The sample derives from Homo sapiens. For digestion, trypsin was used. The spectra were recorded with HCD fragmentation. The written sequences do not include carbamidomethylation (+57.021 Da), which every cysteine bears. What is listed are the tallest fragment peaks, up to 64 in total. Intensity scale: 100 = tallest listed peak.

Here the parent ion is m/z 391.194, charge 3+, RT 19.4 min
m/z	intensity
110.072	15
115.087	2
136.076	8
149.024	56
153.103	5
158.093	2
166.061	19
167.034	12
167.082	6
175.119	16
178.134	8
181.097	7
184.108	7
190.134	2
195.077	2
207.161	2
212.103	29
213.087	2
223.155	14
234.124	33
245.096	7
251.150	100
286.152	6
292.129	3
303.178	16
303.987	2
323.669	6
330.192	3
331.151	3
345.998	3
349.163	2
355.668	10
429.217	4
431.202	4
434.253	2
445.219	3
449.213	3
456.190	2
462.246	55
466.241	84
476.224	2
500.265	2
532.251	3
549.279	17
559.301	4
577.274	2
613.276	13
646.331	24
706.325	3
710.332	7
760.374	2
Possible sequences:
1. LHPNPM[+15.9949]YQR (99%)
Mods: oxidation on M6
Backbone bonds with an ion: 6 of 8
Protein: Muscle, skeletal receptor tyrosine-protein kinase (MUSK, O15146)
Measured neutral mass: 1170.560 Da
Stretches of unproven order: L1-H2, P3-N4
Labelled peaks:
110.072: immonium H
136.076: immonium Y
158.093: y1-NH3+
175.119: y1+
184.108: PN-CO internal
212.103: PN internal
223.155: a2+
245.096: PM[+15.9949] internal
251.150: b2+
286.152: y2-NH3+
292.129: YQ internal
303.178: y2+
323.669: y5-CH4SO++
330.192: b3-H2O+
349.163: HPN internal
355.668: y5++
434.253: a4+
445.219: b4-NH3+
449.213: y3-NH3+
456.190: PNPM[+15.9949] internal
462.246: b4+
466.241: y3+
549.279: y4-CH4SO+
559.301: b5+
613.276: y4+
646.331: y5-CH4SO+
710.332: y5+
760.374: y6-CH4SO+